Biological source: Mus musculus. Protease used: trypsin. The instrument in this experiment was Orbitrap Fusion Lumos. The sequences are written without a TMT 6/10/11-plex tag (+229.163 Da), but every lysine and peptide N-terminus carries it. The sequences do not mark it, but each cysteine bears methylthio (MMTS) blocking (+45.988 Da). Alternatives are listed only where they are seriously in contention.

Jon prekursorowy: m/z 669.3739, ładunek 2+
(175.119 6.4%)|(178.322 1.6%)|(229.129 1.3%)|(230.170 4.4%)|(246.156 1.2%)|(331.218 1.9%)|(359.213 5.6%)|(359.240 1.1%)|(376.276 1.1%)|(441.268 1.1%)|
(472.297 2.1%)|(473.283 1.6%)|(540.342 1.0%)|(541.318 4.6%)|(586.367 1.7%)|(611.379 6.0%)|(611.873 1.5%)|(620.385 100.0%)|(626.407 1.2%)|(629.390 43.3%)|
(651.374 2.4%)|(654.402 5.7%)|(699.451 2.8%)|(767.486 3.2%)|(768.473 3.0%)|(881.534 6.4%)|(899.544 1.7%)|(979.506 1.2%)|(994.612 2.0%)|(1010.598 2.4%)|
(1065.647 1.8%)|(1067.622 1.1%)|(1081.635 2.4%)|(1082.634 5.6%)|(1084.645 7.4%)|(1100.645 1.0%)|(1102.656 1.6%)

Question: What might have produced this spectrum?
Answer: EIS(ph)ILNIAR (99%)

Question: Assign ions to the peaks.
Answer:
parent-H3PO4++: 620.385
y1+: 175.119
b6-H3PO4+: 881.534
b4-H3PO4+: 654.402
b1+: 359.213
b3-H3PO4+: 541.318
intact tag: 230.170
b5-H3PO4+: 767.486
y7-H3PO4+: 768.473
y6+: 699.451
b2+: 472.297
b7-H3PO4+: 994.612
a1+: 331.218
b8-H3PO4+: 1065.647
y5+: 586.367
y4+: 473.283
y2-NH3+: 229.129
y2+: 246.156
b6+: 979.506
y3+: 359.240

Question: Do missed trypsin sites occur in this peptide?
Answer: None present.